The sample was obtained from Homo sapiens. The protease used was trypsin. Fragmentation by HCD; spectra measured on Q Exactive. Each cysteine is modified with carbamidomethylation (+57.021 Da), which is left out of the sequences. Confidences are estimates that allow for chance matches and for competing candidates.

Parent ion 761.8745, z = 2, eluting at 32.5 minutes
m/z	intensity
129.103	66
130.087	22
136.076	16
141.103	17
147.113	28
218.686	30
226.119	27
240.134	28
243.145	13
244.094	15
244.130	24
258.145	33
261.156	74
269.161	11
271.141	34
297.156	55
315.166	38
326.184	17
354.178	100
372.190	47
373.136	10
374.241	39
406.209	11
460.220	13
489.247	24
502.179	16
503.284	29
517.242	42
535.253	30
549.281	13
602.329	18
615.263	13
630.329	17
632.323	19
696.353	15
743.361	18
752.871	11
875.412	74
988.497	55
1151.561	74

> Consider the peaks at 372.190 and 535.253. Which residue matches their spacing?
The gap comes to 163.063. The residue that fits is tyrosine (Y), residue mass 163.063.

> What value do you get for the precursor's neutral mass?
From (m/z − 1.00728) × 2 we get 1521.734 Da.

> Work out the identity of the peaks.
y1+ +K (147.11), y2+ +N (261.16), y3+ +L (374.24), y4+ +E (503.28), y5+ +E (632.32), y7+ +DQ (875.41), y8+ +I (988.50), y9+ +Y (1151.56), b2+ +EK(gg) (372.19), b3+ +Y (535.25), y1-H2O+ (129.10), y1-NH3+ (130.09), y2-H2O+ (243.15), y2-NH3+ (244.13), y6-NH3+ (743.36), b2-H2O+ (354.18), b3-H2O+ (517.24), b4-H2O+ (630.33), parent-H2O++ (752.87), DQ internal (244.09), DQE internal (373.14), K(gg)Y internal (406.21), DQEE internal (502.18), imm. Y (136.08)

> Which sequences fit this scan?
EK(gg)YIDQEELNK
Conf.: near certain, 99%

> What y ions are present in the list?
y1, y2, y3, y4, y5, y7, y8 and y9.

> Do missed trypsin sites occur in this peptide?
No.

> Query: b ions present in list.
b2 and b3.

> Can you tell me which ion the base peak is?
m/z 354.178 = b2-H2O+; the first 2 residues (EK), charge 1+ after loss of water.